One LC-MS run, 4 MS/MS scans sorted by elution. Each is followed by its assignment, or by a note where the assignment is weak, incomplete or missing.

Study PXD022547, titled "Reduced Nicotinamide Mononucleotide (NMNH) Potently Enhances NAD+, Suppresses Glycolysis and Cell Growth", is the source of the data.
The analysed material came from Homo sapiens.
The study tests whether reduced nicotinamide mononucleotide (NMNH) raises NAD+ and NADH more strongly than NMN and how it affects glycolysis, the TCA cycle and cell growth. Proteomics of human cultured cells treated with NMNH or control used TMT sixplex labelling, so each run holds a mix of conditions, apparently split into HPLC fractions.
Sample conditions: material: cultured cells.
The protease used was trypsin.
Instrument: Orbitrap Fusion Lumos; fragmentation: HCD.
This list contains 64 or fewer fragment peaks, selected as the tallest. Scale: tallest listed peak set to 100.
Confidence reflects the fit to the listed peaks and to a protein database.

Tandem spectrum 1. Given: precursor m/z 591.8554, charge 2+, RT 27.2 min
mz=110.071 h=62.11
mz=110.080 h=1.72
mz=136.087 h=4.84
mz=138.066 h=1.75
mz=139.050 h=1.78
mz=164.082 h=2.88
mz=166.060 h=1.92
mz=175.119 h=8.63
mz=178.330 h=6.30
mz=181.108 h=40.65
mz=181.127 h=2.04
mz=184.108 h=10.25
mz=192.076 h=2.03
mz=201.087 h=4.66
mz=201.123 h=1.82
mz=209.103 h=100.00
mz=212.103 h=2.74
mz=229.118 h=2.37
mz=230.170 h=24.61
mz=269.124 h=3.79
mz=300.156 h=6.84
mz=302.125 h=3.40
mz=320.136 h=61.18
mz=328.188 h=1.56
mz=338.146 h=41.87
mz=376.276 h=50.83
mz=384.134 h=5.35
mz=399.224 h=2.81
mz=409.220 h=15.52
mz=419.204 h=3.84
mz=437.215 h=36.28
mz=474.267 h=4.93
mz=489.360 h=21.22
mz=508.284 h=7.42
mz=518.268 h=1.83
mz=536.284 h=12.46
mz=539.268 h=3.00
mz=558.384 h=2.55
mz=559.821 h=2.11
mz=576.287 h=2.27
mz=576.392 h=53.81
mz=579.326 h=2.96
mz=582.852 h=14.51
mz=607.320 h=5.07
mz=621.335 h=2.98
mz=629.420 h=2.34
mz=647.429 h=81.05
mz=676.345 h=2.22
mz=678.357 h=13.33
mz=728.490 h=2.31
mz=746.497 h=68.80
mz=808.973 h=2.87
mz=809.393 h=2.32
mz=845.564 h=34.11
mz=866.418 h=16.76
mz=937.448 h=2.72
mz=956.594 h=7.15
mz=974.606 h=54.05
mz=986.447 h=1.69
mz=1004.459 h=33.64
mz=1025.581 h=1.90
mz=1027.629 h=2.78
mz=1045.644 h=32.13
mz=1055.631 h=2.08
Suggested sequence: HAEVVASIK(tmt)
Estimated confidence: 0.99
Modified residues: a TMT 6/10/11-plex tag on K9 | Theoretical neutral mass: 1181.6971 Da
Peak assignments:
mz=110.071 h=62.11 assignment=immonium H
mz=110.080 h=1.72 assignment=?
mz=136.087 h=4.84 assignment=?
mz=138.066 h=1.75 assignment=?
mz=139.050 h=1.78 assignment=?
mz=164.082 h=2.88 assignment=?
mz=166.060 h=1.92 assignment=?
mz=175.119 h=8.63 assignment=?
mz=178.330 h=6.30 assignment=?
mz=181.108 h=40.65 assignment=a2+
mz=181.127 h=2.04 assignment=?
mz=184.108 h=10.25 assignment=?
mz=192.076 h=2.03 assignment=?
mz=201.087 h=4.66 assignment=AE internal
mz=201.123 h=1.82 assignment=SI internal
mz=209.103 h=100.00 assignment=b2+
mz=212.103 h=2.74 assignment=?
mz=229.118 h=2.37 assignment=EV internal
mz=230.170 h=24.61 assignment=intact tag
mz=269.124 h=3.79 assignment=?
mz=300.156 h=6.84 assignment=AEV internal
mz=302.125 h=3.40 assignment=?
mz=320.136 h=61.18 assignment=b3-H2O+
mz=328.188 h=1.56 assignment=EVV internal
mz=338.146 h=41.87 assignment=b3+
mz=376.276 h=50.83 assignment=y1+
mz=384.134 h=5.35 assignment=?
mz=399.224 h=2.81 assignment=AEVV internal
mz=409.220 h=15.52 assignment=a4+
mz=419.204 h=3.84 assignment=b4-H2O+
mz=437.215 h=36.28 assignment=b4+
mz=474.267 h=4.93 assignment=?
mz=489.360 h=21.22 assignment=y2+
mz=508.284 h=7.42 assignment=a5+
mz=518.268 h=1.83 assignment=b5-H2O+
mz=536.284 h=12.46 assignment=b5+
mz=539.268 h=3.00 assignment=?
mz=558.384 h=2.55 assignment=y3-H2O+
mz=559.821 h=2.11 assignment=?
mz=576.287 h=2.27 assignment=?
mz=576.392 h=53.81 assignment=y3+
mz=579.326 h=2.96 assignment=a6+
mz=582.852 h=14.51 assignment=precursor-H2O++
mz=607.320 h=5.07 assignment=b6+
mz=621.335 h=2.98 assignment=?
mz=629.420 h=2.34 assignment=y4-H2O+
mz=647.429 h=81.05 assignment=y4+
mz=676.345 h=2.22 assignment=b7-H2O+
mz=678.357 h=13.33 assignment=?
mz=728.490 h=2.31 assignment=y5-H2O+
mz=746.497 h=68.80 assignment=y5+
mz=808.973 h=2.87 assignment=?
mz=809.393 h=2.32 assignment=?
mz=845.564 h=34.11 assignment=y6+
mz=866.418 h=16.76 assignment=?
mz=937.448 h=2.72 assignment=?
mz=956.594 h=7.15 assignment=y7-H2O+
mz=974.606 h=54.05 assignment=y7+
mz=986.447 h=1.69 assignment=?
mz=1004.459 h=33.64 assignment=?
mz=1025.581 h=1.90 assignment=?
mz=1027.629 h=2.78 assignment=y8-H2O+
mz=1045.644 h=32.13 assignment=y8+
mz=1055.631 h=2.08 assignment=?

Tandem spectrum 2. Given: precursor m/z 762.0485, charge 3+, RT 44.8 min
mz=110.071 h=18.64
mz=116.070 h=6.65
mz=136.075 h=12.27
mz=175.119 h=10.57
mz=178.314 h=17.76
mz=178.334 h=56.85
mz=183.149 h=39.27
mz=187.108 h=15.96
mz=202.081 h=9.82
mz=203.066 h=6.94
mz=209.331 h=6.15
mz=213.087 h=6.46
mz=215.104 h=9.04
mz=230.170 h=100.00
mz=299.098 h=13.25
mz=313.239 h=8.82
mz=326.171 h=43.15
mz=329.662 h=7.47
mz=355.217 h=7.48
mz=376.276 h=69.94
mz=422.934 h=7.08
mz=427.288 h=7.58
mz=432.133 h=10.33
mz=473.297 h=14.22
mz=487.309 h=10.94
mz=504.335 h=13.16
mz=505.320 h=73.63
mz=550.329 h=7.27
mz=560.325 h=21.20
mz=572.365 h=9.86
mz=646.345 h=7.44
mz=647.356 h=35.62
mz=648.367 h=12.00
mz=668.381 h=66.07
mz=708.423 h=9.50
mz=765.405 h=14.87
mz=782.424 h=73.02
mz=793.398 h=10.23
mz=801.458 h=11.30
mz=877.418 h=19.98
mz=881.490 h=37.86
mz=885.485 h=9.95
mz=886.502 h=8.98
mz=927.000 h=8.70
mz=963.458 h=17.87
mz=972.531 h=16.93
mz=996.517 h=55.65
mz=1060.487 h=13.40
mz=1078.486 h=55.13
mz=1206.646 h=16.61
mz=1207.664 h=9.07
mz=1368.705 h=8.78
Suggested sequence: GGSDDSSK(tmt)DPIDVNYEK(tmt)
Estimated confidence: 0.99
Modified residues: a TMT 6/10/11-plex tag on K8 and a TMT 6/10/11-plex tag on K17 | Theoretical neutral mass: 2283.1272 Da
Peak assignments:
mz=110.071 h=18.64 assignment=?
mz=116.070 h=6.65 assignment=?
mz=136.075 h=12.27 assignment=immonium Y
mz=175.119 h=10.57 assignment=?
mz=178.314 h=17.76 assignment=?
mz=178.334 h=56.85 assignment=?
mz=183.149 h=39.27 assignment=?
mz=187.108 h=15.96 assignment=DV-CO internal
mz=202.081 h=9.82 assignment=b3+
mz=203.066 h=6.94 assignment=SD internal
mz=209.331 h=6.15 assignment=?
mz=213.087 h=6.46 assignment=DP internal
mz=215.104 h=9.04 assignment=DV internal
mz=230.170 h=100.00 assignment=intact tag
mz=299.098 h=13.25 assignment=b4-H2O+
mz=313.239 h=8.82 assignment=?
mz=326.171 h=43.15 assignment=DPI internal
mz=329.662 h=7.47 assignment=?
mz=355.217 h=7.48 assignment=?
mz=376.276 h=69.94 assignment=y1+
mz=422.934 h=7.08 assignment=?
mz=427.288 h=7.58 assignment=?
mz=432.133 h=10.33 assignment=b5+
mz=473.297 h=14.22 assignment=?
mz=487.309 h=10.94 assignment=y2-H2O+
mz=504.335 h=13.16 assignment=?
mz=505.320 h=73.63 assignment=y2+
mz=550.329 h=7.27 assignment=?
mz=560.325 h=21.20 assignment=SK(tmt)D internal
mz=572.365 h=9.86 assignment=?
mz=646.345 h=7.44 assignment=?
mz=647.356 h=35.62 assignment=DSSK(tmt) internal
mz=648.367 h=12.00 assignment=?
mz=668.381 h=66.07 assignment=y3+
mz=708.423 h=9.50 assignment=?
mz=765.405 h=14.87 assignment=y4-NH3+
mz=782.424 h=73.02 assignment=y4+
mz=793.398 h=10.23 assignment=?
mz=801.458 h=11.30 assignment=?
mz=877.418 h=19.98 assignment=?
mz=881.490 h=37.86 assignment=y5+
mz=885.485 h=9.95 assignment=?
mz=886.502 h=8.98 assignment=?
mz=927.000 h=8.70 assignment=y12++
mz=963.458 h=17.87 assignment=b8+
mz=972.531 h=16.93 assignment=?
mz=996.517 h=55.65 assignment=y6+
mz=1060.487 h=13.40 assignment=b9-H2O+
mz=1078.486 h=55.13 assignment=b9+
mz=1206.646 h=16.61 assignment=y8+
mz=1207.664 h=9.07 assignment=?
mz=1368.705 h=8.78 assignment=?

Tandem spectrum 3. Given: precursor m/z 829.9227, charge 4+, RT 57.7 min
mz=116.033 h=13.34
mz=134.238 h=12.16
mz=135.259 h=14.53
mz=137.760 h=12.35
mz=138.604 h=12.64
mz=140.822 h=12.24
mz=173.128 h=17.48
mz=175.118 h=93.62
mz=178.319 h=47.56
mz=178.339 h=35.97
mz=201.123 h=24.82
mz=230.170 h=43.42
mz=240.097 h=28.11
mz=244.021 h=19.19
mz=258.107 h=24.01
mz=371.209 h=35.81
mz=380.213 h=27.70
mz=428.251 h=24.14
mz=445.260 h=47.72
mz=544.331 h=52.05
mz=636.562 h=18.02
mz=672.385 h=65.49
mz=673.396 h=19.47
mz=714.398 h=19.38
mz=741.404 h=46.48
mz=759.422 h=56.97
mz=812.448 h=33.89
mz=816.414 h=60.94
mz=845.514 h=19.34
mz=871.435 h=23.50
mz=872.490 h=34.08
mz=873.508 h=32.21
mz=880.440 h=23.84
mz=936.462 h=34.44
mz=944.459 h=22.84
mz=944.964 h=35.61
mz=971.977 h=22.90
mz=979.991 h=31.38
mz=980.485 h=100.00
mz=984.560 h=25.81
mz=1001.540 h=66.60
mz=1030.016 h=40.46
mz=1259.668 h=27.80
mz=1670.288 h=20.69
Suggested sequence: (tmt)-SQVQSLEQEVAQEEGTSQALREEAQRR picked at isotope +1
Estimated confidence: 0.80
Other possibilities: (tmt)-SQVQSLEQEVAQEEGTSQALREEAQ(deam)RR (0.05)
The extra dalton could be deamidation or an isotope peak.
Peak assignments under the best match:
mz=116.033 h=13.34 assignment=?
mz=134.238 h=12.16 assignment=?
mz=135.259 h=14.53 assignment=?
mz=137.760 h=12.35 assignment=?
mz=138.604 h=12.64 assignment=?
mz=140.822 h=12.24 assignment=?
mz=173.128 h=17.48 assignment=?
mz=175.118 h=93.62 assignment=y1+
mz=178.319 h=47.56 assignment=?
mz=178.339 h=35.97 assignment=?
mz=201.123 h=24.82 assignment=?
mz=230.170 h=43.42 assignment=intact tag
mz=240.097 h=28.11 assignment=?
mz=244.021 h=19.19 assignment=?
mz=258.107 h=24.01 assignment=?
mz=371.209 h=35.81 assignment=?
mz=380.213 h=27.70 assignment=?
mz=428.251 h=24.14 assignment=VQSL internal
mz=445.260 h=47.72 assignment=b2+
mz=544.331 h=52.05 assignment=b3+
mz=636.562 h=18.02 assignment=?
mz=672.385 h=65.49 assignment=b4+
mz=673.396 h=19.47 assignment=?
mz=714.398 h=19.38 assignment=?
mz=741.404 h=46.48 assignment=b5-H2O+
mz=759.422 h=56.97 assignment=b5+
mz=812.448 h=33.89 assignment=?
mz=816.414 h=60.94 assignment=?
mz=845.514 h=19.34 assignment=?
mz=871.435 h=23.50 assignment=y15-H2O++
mz=872.490 h=34.08 assignment=b6+
mz=873.508 h=32.21 assignment=?
mz=880.440 h=23.84 assignment=y15++
mz=936.462 h=34.44 assignment=?
mz=944.459 h=22.84 assignment=y16++
mz=944.964 h=35.61 assignment=y16++ 13C
mz=971.977 h=22.90 assignment=?
mz=979.991 h=31.38 assignment=y17++
mz=980.485 h=100.00 assignment=y17++ 13C
mz=984.560 h=25.81 assignment=?
mz=1001.540 h=66.60 assignment=b7+
mz=1030.016 h=40.46 assignment=?
mz=1259.668 h=27.80 assignment=?
mz=1670.288 h=20.69 assignment=?

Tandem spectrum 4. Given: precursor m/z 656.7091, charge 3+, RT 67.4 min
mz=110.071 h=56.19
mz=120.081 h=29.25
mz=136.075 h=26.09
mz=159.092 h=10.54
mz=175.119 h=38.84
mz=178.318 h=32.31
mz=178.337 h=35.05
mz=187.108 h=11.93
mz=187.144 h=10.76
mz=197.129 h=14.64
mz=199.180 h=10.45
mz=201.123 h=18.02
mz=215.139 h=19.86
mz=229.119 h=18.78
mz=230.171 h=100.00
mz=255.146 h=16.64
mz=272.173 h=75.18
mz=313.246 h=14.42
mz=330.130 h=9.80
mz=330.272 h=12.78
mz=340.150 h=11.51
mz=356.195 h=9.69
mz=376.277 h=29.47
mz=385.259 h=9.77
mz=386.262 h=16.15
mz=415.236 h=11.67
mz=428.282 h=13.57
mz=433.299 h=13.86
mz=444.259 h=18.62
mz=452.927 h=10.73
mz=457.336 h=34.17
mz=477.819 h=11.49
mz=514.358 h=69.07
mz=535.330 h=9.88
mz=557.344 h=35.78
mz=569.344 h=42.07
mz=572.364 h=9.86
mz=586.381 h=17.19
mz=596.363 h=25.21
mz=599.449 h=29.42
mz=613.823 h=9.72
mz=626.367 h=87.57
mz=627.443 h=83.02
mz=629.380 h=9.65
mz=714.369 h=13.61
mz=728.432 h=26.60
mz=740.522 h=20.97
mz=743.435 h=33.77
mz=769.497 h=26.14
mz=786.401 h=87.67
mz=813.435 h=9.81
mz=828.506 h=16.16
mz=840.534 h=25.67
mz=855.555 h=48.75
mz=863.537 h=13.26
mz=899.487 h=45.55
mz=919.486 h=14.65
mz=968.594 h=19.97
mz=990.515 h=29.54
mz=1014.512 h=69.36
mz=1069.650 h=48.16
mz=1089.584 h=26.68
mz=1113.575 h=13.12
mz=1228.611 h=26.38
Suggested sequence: K(tmt)VGILDVDLC(cam)GPSIPR
Estimated confidence: 0.95
Modified residues: a TMT 6/10/11-plex tag on K1 and carbamidomethylation on C10 | Theoretical neutral mass: 1967.1077 Da
Peak assignments:
mz=110.071 h=56.19 assignment=?
mz=120.081 h=29.25 assignment=?
mz=136.075 h=26.09 assignment=?
mz=159.092 h=10.54 assignment=?
mz=175.119 h=38.84 assignment=y1+
mz=178.318 h=32.31 assignment=?
mz=178.337 h=35.05 assignment=?
mz=187.108 h=11.93 assignment=?
mz=187.144 h=10.76 assignment=?
mz=197.129 h=14.64 assignment=?
mz=199.180 h=10.45 assignment=?
mz=201.123 h=18.02 assignment=SI internal
mz=215.139 h=19.86 assignment=?
mz=229.119 h=18.78 assignment=LD internal
mz=230.171 h=100.00 assignment=intact tag
mz=255.146 h=16.64 assignment=y2-NH3+
mz=272.173 h=75.18 assignment=y2+
mz=313.246 h=14.42 assignment=?
mz=330.130 h=9.80 assignment=DVD internal
mz=330.272 h=12.78 assignment=a1+
mz=340.150 h=11.51 assignment=?
mz=356.195 h=9.69 assignment=?
mz=376.277 h=29.47 assignment=?
mz=385.259 h=9.77 assignment=y3+
mz=386.262 h=16.15 assignment=?
mz=415.236 h=11.67 assignment=?
mz=428.282 h=13.57 assignment=b6++
mz=433.299 h=13.86 assignment=?
mz=444.259 h=18.62 assignment=?
mz=452.927 h=10.73 assignment=?
mz=457.336 h=34.17 assignment=b2+
mz=477.819 h=11.49 assignment=b7++
mz=514.358 h=69.07 assignment=b3+
mz=535.330 h=9.88 assignment=b8++
mz=557.344 h=35.78 assignment=?
mz=569.344 h=42.07 assignment=y5+
mz=572.364 h=9.86 assignment=?
mz=586.381 h=17.19 assignment=?
mz=596.363 h=25.21 assignment=?
mz=599.449 h=29.42 assignment=a4+
mz=613.823 h=9.72 assignment=?
mz=626.367 h=87.57 assignment=y6+
mz=627.443 h=83.02 assignment=b4+
mz=629.380 h=9.65 assignment=?
mz=714.369 h=13.61 assignment=?
mz=728.432 h=26.60 assignment=?
mz=740.522 h=20.97 assignment=b5+
mz=743.435 h=33.77 assignment=?
mz=769.497 h=26.14 assignment=?
mz=786.401 h=87.67 assignment=y7+
mz=813.435 h=9.81 assignment=?
mz=828.506 h=16.16 assignment=?
mz=840.534 h=25.67 assignment=?
mz=855.555 h=48.75 assignment=b6+
mz=863.537 h=13.26 assignment=?
mz=899.487 h=45.55 assignment=y8+
mz=919.486 h=14.65 assignment=?
mz=968.594 h=19.97 assignment=?
mz=990.515 h=29.54 assignment=?
mz=1014.512 h=69.36 assignment=y9+
mz=1069.650 h=48.16 assignment=b8+
mz=1089.584 h=26.68 assignment=?
mz=1113.575 h=13.12 assignment=y10+
mz=1228.611 h=26.38 assignment=y11+